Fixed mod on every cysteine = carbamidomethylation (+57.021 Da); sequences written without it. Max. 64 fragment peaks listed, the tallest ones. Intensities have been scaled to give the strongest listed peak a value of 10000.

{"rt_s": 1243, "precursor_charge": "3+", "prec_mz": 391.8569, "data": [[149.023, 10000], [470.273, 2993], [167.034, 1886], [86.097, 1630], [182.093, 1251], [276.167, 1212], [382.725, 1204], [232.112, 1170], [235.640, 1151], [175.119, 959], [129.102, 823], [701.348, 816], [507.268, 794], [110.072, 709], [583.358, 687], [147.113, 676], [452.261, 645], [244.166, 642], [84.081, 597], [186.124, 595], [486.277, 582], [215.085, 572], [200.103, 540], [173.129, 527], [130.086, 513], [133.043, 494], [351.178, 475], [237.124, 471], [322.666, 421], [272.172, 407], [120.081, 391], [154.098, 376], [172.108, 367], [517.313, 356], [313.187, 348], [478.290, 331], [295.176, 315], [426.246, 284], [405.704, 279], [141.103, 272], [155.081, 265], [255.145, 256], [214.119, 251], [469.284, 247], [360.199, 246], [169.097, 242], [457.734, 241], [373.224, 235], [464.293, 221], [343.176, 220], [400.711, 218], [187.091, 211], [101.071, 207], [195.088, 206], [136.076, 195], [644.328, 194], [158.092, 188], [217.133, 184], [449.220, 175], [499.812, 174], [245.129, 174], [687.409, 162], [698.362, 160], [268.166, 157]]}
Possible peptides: {"CVNVGHFNAR": 0.99}
Mods: only the fixed ones; Elemental formula: C49H76N18O14S; Calculated monoisotopic mass: 1172.5509 Da; Error: -1.7 ppm; Share of listed intensity explained: 18%; Bonds covered: 7 of 9; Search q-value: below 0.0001; Protein match: Phosphoesterase (FRAAL5097, Q0RFK6); Location: 238-247; Taxon: Frankia alni; Order not fixed by the main ion series: C1-V2, N8-A9
Assignments: 175.119 = y1, 360.199 = y3, 507.268 = y4, 644.328 = y5, 322.666 = y5^2, 701.348 = y6, 351.178 = y6^2, 400.711 = y7^2, 457.734 = y8^2, 158.092 = y1-17, 343.176 = y3-17, 449.220 = y8-17^2, 133.043 = a1, 232.112 = a2, 110.072 = imm H, 120.081 = imm F

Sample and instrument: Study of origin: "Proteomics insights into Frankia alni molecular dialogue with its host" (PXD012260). Organism: Frankia alni ACN14a. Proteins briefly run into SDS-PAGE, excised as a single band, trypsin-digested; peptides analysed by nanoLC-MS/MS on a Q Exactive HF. Conditions of this sample: strain: ACN14a. Digestion enzyme: trypsin.